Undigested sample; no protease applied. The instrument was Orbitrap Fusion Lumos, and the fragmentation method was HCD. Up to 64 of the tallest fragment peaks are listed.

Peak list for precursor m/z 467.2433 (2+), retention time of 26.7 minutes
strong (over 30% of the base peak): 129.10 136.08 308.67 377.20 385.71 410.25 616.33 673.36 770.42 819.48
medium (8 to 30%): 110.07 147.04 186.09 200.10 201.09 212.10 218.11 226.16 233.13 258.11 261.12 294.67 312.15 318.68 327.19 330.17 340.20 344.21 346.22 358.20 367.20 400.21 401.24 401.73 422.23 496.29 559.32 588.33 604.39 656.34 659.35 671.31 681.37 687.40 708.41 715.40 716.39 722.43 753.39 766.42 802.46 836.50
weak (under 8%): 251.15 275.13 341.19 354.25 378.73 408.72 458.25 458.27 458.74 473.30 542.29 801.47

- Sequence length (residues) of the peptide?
  Residues: 9.

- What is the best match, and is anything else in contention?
  YPNKGVGQA
Assignment confidence: 0.99

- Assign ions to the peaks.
    136.08 immonium Y
  186.09 internal GQ
  200.10 y2-H2O
  201.09 y2-NH3
  212.10 internal PN
  218.11 y2
  233.13 a2
  258.11 y3-NH3
  261.12 b2
  275.13 y3
  340.20 internal PNK
  377.20 y8-NH3++
  385.71 y8++
  496.29 internal PNKGV
  542.29 y6-NH3
  559.32 y6
  656.34 y7-NH3
  659.35 b6
  673.36 y7
  753.39 y8-NH3
  770.42 y8

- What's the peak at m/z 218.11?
  m/z 218.11 is labelled y2, which refers to the last 2 residues (QA), charge 1+.

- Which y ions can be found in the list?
  y2, y3, y6, y7 and y8.

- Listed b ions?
  b2 and b6.